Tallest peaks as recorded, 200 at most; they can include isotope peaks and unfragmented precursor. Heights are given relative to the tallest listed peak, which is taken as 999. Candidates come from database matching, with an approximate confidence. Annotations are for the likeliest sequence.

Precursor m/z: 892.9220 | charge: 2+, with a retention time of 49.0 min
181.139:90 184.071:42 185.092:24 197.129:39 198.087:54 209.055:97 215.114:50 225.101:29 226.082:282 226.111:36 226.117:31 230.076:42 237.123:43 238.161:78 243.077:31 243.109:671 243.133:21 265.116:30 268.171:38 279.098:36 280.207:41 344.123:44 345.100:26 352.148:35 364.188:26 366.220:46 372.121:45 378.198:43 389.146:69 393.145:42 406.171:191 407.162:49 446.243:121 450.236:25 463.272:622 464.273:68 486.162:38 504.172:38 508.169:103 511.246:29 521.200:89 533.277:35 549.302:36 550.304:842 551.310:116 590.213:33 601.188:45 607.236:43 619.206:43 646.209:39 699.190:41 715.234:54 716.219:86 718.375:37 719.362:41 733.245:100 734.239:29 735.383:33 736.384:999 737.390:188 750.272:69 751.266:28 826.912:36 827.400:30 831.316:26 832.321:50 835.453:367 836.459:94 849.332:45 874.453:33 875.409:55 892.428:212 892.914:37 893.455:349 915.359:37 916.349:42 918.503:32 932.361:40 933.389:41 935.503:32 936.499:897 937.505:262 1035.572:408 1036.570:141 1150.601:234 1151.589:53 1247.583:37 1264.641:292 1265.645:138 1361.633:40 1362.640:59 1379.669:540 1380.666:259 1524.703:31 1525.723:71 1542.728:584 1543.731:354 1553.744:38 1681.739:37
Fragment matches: 181.139 y1, 238.161 y2, 366.220 y3, 463.272 y4, 550.304 y5, 736.384 y6, 835.453 y7, 936.499 y8, 1035.572 y9, 1150.601 y10, 1264.641 y11, 1379.669 y12, 1542.728 y13, 243.109 b2, 406.171 b3, 521.200 b4, 750.272 b6, 849.332 b7, 446.243 y4-NH3, 533.277 y5-NH3, 718.375 y6-H2O, 719.362 y6-NH3, 1362.640 y12-NH3, 225.101 b2-H2O, 226.082 b2-NH3, 389.146 b3-NH3, 504.172 b4-NH3, 733.245 b6-NH3, 832.321 b7-NH3, 215.114 a2, 892.914 prec++, 185.092 int SP, 226.117 int PQ, 230.076 int DN, 279.098 int YD, 508.169 int YDND, 464.273 y4 isotope, 551.310 y5 isotope, 737.390 y6 isotope, 836.459 y7 isotope, 937.505 y8 isotope, 1036.570 y9 isotope, 1265.645 y11 isotope, 1380.666 y12 isotope, 1543.731 y13 isotope
Interpretation: NQYDNDVTVWSPQGR(+6.02)
How sure: near certain
Calculated mass: 1783.8221 Da; Intensity explained: 79%; Cleavages seen: 13 of 14; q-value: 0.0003; Taxon: Homo sapiens; Measured neutral mass: 1783.829 Da; Residues whose order the peaks leave open: N1-Q2

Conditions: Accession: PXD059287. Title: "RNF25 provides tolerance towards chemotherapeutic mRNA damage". Sampled organism(s): Homo sapiens. The sample: strain: HAP1; material: cells; dose: 5 µM; time: 4 hours; extract: diGly (ubiquitin remnant) peptide enrichment. Proteins were subjected to digestion with trypsin. Instrument and fragmentation method: Q Exactive Plus, HCD.